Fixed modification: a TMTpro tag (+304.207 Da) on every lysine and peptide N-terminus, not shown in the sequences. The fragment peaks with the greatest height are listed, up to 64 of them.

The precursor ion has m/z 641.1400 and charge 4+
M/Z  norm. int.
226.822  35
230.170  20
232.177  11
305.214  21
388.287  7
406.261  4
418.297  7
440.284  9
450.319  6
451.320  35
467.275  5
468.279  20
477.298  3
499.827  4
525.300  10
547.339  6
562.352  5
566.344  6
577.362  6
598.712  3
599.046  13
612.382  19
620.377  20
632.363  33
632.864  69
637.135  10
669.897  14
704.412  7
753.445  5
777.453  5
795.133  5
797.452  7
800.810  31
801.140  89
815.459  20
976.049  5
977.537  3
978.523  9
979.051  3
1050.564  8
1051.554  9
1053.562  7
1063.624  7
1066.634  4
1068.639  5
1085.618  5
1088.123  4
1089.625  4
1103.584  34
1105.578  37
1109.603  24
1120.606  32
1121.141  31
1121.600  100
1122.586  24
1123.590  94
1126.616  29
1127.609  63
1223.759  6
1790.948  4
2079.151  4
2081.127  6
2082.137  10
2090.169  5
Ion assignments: 451.320 [y1 +K], 566.344 [y2 +D], 499.827 [y3 2+ +K], 1223.759 [y5 +PQ], 612.382 [y5 2+], 418.297 [b1 +L], 547.339 [b2 +E], 669.897 [b7 2+], 704.412 [b11 3+], 1063.624 [y11-H2O 2+], 305.214 [cleaved tag]
Proposed peptides:
* LESGSKQPQKDK - 90%
Elemental formula: C88[13C]28H197N21[15N]8O33 | Bond coverage: 6 of 11 | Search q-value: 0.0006

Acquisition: The sample comes from Bdellovibrio bacteriovorus HD100. Sample conditions: strain: HD100 and K-12 MG1655; material: cell pellet; genotype: wild type; medium: Ca/HEPES buffer. Peptides were produced with trypsin as the protease. What were the spectra measured on? Orbitrap Fusion Lumos.